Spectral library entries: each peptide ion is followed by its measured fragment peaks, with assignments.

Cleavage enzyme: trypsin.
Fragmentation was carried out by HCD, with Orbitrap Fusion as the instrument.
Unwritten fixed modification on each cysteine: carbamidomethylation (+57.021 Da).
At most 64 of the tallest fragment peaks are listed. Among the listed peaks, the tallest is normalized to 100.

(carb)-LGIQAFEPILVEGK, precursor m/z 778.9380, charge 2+
120.08 100 imm(F)
129.10 64 a1
136.08 45
143.12 32 internal-GI-CO
147.11 31 y1
157.10 24 b1
169.13 26
171.11 33 internal-GI
173.39 59
175.12 29
183.15 31 internal-PI-CO
195.12 76
200.10 38 internal-QA
201.12 39
204.13 25 y2
209.13 47
211.14 30 internal-PI
214.12 59 b2
226.12 22
242.15 23 internal-IQ
251.07 55
258.09 22
278.11 23
299.21 69 a3
304.33 24
315.17 30 y3-H2O
324.23 26 internal-PIL
327.20 90 b3
333.18 55 y3
345.20 22
370.21 28 internal-GIQA
399.20 22
407.14 22
455.26 29 b4
458.24 22
463.23 27
502.32 24
526.30 26 b5
545.33 29 y5
587.02 24
606.84 28 y11-H2O++
612.23 23
642.87 25
675.04 24
724.31 23
755.46 95 y7
756.84 23
787.95 23
788.39 23
837.92 22
1006.52 22
1013.49 23
1031.57 60 y9
1032.59 27
1102.61 49 y10
1104.56 22
1161.25 23
1213.65 29 y11-NH3
1214.65 31 y11-NH3 iso1
1230.67 25 y11
1231.67 26 y11 iso1
1365.86 24
1425.65 23
1481.62 23
Est. probability: 90%

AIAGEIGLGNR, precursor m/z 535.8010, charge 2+
129.10 21
136.08 7
147.08 6
147.11 11
149.04 7
157.13 22 a2
159.11 18
171.15 18
175.12 13 y1
185.13 15 b2
185.16 6
187.07 7
187.11 100
199.14 32
200.10 11
200.14 10
201.12 6
212.10 10
215.10 34
215.14 10
226.12 6
226.16 8
228.13 7 internal-GLG
244.17 27
258.11 9 internal-AGE
284.12 31
298.21 6
299.06 47
302.13 10
310.18 13
313.19 15 b4
315.13 7
329.15 14
344.98 6
346.18 28 y3
383.19 12
387.21 9
415.04 18
425.20 6
434.74 51 y9-H2O++
438.23 6
442.23 16 b5
455.26 36
459.27 11 y4
503.11 8
514.27 6
516.29 87 y5
524.27 7
556.31 32
557.36 6
623.34 10
629.37 49 y6
651.38 8
669.39 45
736.42 8
758.42 62 y7
768.46 12
773.41 34
855.49 47
869.45 10 y9-NH3
870.53 7
872.48 9
886.47 35 y9
957.51 26
Est. probability: 99%